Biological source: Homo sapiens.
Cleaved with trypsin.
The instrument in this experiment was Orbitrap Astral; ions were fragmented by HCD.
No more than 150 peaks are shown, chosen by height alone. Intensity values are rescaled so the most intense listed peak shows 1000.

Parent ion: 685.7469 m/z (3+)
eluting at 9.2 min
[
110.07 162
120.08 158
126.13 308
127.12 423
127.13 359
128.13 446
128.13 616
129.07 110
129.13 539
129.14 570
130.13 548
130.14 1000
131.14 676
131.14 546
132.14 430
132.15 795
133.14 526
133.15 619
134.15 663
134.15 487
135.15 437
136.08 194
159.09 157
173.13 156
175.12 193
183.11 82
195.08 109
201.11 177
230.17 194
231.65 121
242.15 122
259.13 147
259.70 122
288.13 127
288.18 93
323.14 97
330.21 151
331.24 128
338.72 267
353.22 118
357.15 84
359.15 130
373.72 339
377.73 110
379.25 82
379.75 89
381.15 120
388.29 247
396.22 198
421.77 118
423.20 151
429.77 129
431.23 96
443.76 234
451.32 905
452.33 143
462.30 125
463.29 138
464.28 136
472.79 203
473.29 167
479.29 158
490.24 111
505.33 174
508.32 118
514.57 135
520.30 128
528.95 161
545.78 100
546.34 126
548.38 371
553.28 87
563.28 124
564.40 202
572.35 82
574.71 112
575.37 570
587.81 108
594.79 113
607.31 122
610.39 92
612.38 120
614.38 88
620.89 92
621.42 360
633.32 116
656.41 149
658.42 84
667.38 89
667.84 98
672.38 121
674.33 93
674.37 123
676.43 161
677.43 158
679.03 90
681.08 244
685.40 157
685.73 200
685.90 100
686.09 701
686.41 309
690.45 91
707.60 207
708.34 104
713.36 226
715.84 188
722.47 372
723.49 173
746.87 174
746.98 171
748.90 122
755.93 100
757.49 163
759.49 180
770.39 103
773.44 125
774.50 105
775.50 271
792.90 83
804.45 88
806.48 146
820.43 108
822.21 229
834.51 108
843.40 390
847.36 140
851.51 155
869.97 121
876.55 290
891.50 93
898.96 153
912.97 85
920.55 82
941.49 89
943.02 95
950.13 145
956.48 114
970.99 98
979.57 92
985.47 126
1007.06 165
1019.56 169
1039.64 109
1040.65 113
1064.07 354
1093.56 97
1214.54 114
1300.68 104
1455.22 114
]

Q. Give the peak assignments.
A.
- y1 +K[+304.2071], 451.32
- y2 +L, 564.40
- y3 +G, 621.42
- y4 +T, 722.47
- y5 +E, 851.51
- y6 +Q, 979.57
- b1 +[+304.2071]-R[+0.9840], 462.30
- b1²⁺, 231.65
- b2 +L, 575.37
- b3 +T, 676.43
- b3²⁺, 338.72
- b4 +V, 775.50
- b5 +T, 876.55
- b9²⁺, 667.38
- b3-H2O, 658.42
- b3-NH3²⁺, 330.21
- b4-H2O, 757.49
- b4-H2O²⁺, 379.25
- b5-H2O²⁺, 429.77
- b6-H2O²⁺, 473.29
- internal QET, 359.15
- reporter, 126.13
- reporter, 127.12
- reporter, 127.13
- reporter, 128.13
- reporter, 128.13
- reporter, 129.13
- reporter, 129.14
- reporter, 130.13
- reporter, 130.14
- reporter, 131.14
- reporter, 131.14
- reporter, 132.14
- reporter, 132.15
- reporter, 133.14
- reporter, 133.15
- reporter, 134.15
- reporter, 134.15
- reporter, 135.15

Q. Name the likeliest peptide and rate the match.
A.
#1 [+304.2071]-R[+0.9840]LTVTSLQETGLK[+304.2071], 0.90

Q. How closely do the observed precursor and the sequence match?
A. The calculated m/z equals 685.7484; accordingly, the error equals -2.1 ppm.